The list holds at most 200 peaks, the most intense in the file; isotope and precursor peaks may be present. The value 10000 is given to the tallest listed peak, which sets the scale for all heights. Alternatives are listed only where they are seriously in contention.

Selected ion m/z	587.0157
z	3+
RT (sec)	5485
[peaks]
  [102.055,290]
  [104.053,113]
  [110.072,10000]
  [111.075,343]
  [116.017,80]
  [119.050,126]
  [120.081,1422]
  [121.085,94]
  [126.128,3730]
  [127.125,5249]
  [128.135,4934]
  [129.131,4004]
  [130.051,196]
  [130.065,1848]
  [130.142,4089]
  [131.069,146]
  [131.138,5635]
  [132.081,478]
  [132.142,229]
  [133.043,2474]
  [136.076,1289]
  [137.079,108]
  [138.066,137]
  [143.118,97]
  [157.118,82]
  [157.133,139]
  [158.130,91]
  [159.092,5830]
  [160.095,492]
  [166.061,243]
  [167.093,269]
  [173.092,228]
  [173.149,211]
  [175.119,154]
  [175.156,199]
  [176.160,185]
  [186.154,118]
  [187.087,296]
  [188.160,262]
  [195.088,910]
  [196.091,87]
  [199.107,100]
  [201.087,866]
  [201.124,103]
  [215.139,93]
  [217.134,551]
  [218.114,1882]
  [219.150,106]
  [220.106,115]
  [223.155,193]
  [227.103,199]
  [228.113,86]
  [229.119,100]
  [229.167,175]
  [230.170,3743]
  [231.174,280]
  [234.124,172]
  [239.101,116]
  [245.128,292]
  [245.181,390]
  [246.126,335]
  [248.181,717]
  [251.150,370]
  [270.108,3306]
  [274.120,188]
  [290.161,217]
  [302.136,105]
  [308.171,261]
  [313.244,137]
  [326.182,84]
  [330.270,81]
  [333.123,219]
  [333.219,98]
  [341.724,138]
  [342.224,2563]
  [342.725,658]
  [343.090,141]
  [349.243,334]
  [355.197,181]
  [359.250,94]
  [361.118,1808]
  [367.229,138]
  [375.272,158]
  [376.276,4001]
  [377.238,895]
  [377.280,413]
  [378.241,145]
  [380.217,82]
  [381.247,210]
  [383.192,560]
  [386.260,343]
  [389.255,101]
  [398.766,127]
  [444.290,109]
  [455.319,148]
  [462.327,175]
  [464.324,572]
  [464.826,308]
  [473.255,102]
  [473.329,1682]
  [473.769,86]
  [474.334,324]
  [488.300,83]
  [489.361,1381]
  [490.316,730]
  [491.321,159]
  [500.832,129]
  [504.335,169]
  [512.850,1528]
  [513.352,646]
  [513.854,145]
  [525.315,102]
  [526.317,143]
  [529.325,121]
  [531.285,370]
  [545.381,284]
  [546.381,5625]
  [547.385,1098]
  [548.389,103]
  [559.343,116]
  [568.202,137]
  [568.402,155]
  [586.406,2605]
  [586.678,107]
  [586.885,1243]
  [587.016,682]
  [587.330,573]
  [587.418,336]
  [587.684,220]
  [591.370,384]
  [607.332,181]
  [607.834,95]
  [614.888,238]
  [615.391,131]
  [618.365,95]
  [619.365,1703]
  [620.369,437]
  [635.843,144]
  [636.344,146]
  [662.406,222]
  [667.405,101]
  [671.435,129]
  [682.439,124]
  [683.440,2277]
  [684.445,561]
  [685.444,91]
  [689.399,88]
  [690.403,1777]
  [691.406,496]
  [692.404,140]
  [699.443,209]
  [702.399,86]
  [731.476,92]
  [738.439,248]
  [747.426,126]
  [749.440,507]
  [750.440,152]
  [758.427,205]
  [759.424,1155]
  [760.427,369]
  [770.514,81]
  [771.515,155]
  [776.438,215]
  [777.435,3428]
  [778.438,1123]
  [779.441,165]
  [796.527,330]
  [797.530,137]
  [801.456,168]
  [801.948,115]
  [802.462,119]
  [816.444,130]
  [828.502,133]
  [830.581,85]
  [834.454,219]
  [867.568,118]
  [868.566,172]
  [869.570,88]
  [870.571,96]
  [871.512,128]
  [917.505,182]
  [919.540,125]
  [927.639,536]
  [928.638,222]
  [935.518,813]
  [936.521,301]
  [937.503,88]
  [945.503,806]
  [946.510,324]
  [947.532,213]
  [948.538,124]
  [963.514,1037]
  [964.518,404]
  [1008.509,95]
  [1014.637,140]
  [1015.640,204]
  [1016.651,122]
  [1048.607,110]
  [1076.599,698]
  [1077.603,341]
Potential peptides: {"[TMT6plex]-FLEASWLHGLK[TMT6plex]": 0.99}
Modifications: a TMT 6/10/11-plex tag on the N-terminus and a TMT 6/10/11-plex tag on K11; Calculated monoisotopic mass: 1758.0234 Da; Precursor error: +1.1 ppm; Explained intensity: 69%; Backbone bonds with an ion: 9 of 10; Protein's organism: Bos taurus; Measured neutral mass: 1758.025 Da; Order not shown by the fragments: L2-E3
Peak annotations: imm(E) = 102.06 | imm(H) = 110.07 | imm(H) isotope = 111.08 | imm(F) = 120.08 | imm(F) isotope = 121.09 | reporter = 126.13 | reporter = 127.13 | reporter = 128.14 | reporter = 129.13 | reporter = 130.14 | reporter = 131.14 | reporter isotope = 132.14 | imm(W) = 159.09 | imm(W) isotope = 160.10 | int HG-CO = 167.09 | int EA-CO = 173.09 | int HG = 195.09 | int HG isotope = 196.09 | int EA = 201.09 | int LH-CO = 223.16 | intact tag = 230.17 | intact tag isotope = 231.17 | y2^2+ = 245.18 | int SW-CO = 246.13 | int LH = 251.15 | int SW = 274.12 | int LHG = 308.17 | y4^2+ = 342.22 | y4^2+ isotope = 342.73 | a1 = 349.24 | y1-NH3 = 359.25 | y1 = 376.28 | b1 = 377.24 | y1 isotope = 377.28 | b1 isotope = 378.24 | y5^2+ = 398.77 | a2 = 462.33 | y2 = 489.36 | y7-H2O^2+ = 526.32 | y3 = 546.38 | y3 isotope = 547.39 | y3 2nd isotope = 548.39 | prec^3+ = 587.02 | a3 = 591.37 | b8^2+ = 607.33 | b8^2+ isotope = 607.83 | b3 = 619.37 | b3 isotope = 620.37 | b9^2+ = 635.84 | b9^2+ isotope = 636.34 | a4 = 662.41 | y4 = 683.44 | y4 isotope = 684.45 | y4 2nd isotope = 685.44 | b4 = 690.40 | b4 isotope = 691.41 | b4 2nd isotope = 692.40 | a5 = 749.44 | a5 isotope = 750.44 | b5-H2O = 759.42 | b5-H2O isotope = 760.43 | b5 = 777.44 | b5 isotope = 778.44 | b5 2nd isotope = 779.44 | y5 = 796.53 | y5 isotope = 797.53 | a6 = 935.52 | a6 isotope = 936.52 | b6-H2O = 945.50 | b6-H2O isotope = 946.51 | b6 = 963.51 | b6 isotope = 964.52 | a7 = 1048.61 | b7 = 1076.60 | b7 isotope = 1077.60

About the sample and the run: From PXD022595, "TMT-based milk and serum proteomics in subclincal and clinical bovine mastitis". Organism: Bos taurus. Conditions of this sample: material: serum. The protease here was trypsin. Tandem mass spectra were obtained on Q Exactive.